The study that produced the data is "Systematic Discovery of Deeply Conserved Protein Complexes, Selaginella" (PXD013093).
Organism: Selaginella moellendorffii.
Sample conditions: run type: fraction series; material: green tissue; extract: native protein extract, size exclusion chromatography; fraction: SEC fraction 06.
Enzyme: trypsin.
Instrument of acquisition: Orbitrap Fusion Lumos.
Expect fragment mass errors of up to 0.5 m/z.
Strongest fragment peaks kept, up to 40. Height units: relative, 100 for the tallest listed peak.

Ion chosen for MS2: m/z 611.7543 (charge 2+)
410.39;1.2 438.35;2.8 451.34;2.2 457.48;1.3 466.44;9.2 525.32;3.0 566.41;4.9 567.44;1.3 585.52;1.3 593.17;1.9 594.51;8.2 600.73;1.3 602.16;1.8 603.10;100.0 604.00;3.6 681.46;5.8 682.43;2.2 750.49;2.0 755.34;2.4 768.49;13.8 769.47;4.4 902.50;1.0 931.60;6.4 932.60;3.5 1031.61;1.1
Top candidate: QYYSDDFER (prob. 99%)
Elemental formula: C54H71N13O20 | Explained intensity: 88% | Cleavages seen: 5 of 8 | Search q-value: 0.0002 | Observed mass: 1221.494 Da | Order not fixed by the main ion series: Q1-Y2, F7-R9
Peak identities:
b3-NH3 438.35
y3 451.34
y7++ 466.44
b4-NH3 525.32
y4 566.41
y4 M+1 567.44
precursor-H2O++ 603.10
y5 681.46
y5 M+1 682.43
y6-H2O 750.49
b6-NH3 755.34
y6 768.49
y6 M+1 769.47
b7-NH3 902.50
y7 931.60
y7 M+1 932.60